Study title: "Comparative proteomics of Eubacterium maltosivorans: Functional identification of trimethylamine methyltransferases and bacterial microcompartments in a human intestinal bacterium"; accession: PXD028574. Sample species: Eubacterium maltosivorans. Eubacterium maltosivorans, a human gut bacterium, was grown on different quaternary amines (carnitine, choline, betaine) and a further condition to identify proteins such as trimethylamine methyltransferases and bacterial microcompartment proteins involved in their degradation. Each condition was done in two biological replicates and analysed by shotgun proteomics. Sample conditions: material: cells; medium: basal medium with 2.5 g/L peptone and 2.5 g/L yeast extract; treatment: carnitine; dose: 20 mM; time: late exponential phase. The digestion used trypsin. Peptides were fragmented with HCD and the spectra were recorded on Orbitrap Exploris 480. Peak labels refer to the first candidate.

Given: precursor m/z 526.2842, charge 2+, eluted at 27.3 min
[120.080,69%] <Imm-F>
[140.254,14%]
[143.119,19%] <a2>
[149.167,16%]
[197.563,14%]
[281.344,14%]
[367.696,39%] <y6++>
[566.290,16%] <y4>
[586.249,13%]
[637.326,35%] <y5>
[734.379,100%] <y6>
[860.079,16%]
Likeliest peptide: GLFPAVEYR (90%)
Modifications: none | Elemental formula: C50H74N12O13 | Precursor error: +3.8 ppm | Matched intensity: 76% | Cleavages seen: 3 of 8 | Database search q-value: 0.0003 | Protein match: Class I SAM-dependent methyltransferase (CPZ25_013880, A0A4P9CA92) | Residues: 197-205 | Protein's organism: Eubacterium maltosivorans | Neutral mass: 1050.554 Da | Residues the ladder does not order: G1-F3, V6-R9